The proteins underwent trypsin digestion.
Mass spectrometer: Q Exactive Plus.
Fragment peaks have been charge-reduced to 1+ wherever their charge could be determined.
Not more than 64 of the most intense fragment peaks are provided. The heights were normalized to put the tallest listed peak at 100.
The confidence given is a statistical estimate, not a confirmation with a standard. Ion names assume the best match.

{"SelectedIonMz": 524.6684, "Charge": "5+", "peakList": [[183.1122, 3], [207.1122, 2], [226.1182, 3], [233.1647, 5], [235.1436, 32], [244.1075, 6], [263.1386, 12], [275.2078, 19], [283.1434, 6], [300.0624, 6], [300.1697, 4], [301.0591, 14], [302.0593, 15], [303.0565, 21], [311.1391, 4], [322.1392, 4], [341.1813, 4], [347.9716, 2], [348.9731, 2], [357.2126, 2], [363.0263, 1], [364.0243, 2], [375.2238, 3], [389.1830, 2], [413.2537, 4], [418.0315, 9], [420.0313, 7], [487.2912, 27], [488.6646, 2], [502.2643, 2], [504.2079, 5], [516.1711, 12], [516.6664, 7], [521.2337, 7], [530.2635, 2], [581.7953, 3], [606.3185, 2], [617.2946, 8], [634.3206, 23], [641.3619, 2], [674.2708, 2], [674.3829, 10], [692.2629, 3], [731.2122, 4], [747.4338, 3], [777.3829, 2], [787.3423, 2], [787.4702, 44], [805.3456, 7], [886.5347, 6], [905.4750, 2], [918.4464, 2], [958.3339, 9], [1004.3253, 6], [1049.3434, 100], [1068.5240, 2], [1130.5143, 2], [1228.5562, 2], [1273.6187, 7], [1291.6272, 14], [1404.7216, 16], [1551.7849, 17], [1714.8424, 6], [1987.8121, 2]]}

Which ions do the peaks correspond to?
275.2078 y2, 487.2912 y4, 747.4338 y6, 581.7953 y9^2+, 1291.6272 y10, 1404.7216 y11, 1551.7849 y12, 1714.8424 y13, 521.2337 b4, 634.3206 b5, 905.4750 b8, 1068.5240 b9, 235.1436 y4-H2O^2+, 1273.6187 y10-H2O, 226.1182 b2-H2O, 389.1830 b3-H2O, 504.2079 b4-NH3, 617.2946 b5-NH3, 322.1392 internal-SAY, 341.1813 internal-PDK

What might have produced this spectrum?
DKYNLISAYFIEYDHFIPDKK
Assignment confidence: 99%

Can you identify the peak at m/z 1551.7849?
The ion y12 gives the peak at m/z 1551.7849; it corresponds to the last 12 residues (FIEYDHFIPDKK), charge 1+.

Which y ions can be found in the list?
y2, y4, y6, y9, y10, y11, y12 and y13.

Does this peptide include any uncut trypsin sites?
2, namely after K2 and K20.

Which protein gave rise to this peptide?
Uncharacterized protein (SAMN05444388_10644, A0A1M5PU15), residues 60 to 80.